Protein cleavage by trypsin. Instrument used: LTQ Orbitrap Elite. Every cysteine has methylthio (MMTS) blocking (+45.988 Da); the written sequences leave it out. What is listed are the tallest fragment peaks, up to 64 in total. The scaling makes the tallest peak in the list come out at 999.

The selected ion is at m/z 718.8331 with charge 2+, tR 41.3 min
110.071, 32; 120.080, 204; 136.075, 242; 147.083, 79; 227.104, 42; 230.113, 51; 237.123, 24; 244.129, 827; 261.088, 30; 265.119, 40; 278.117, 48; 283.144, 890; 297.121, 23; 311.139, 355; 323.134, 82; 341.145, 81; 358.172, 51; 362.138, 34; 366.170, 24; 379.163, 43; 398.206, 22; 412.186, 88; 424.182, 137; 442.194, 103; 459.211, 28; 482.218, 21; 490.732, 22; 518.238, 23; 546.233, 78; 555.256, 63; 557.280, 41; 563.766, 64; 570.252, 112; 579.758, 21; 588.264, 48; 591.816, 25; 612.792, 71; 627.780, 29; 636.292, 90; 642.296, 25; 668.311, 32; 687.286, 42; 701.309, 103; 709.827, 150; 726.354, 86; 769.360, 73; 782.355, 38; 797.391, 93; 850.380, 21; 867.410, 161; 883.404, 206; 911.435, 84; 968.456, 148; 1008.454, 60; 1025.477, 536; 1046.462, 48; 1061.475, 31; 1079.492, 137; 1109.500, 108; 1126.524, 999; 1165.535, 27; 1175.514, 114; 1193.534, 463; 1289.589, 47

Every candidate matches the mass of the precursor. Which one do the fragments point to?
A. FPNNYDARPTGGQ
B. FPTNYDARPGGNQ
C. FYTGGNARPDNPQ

Pick C, FYTGGNARPDNPQ. Ion matches (b and y): 1 for A, 1 for B and 16 for C.

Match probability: 99%
Explained peaks:
244.13,y2
358.17,y3
570.25,y5
726.35,y6
797.39,y7
911.44,y8
968.46,y9
1025.48,y10
1126.52,y11
563.77,y11²⁺
1289.59,y12
311.14,b2
412.19,b3
867.41,b8
1079.49,b10
1193.53,b11
227.10,y2-NH3
341.15,y3-NH3
1008.45,y10-NH3
1109.50,y11-NH3
555.26,y11-NH3²⁺
636.29,y12-H2O²⁺
850.38,b8-NH3
1061.48,b10-H2O
1175.51,b11-H2O
588.26,b11-H2O²⁺
283.14,a2
1165.54,a11
709.83,precursor-H2O²⁺
237.12,YT-CO internal
265.12,YT internal
379.16,YTGG internal
424.18,PDNP internal
120.08,immonium F
136.08,immonium Y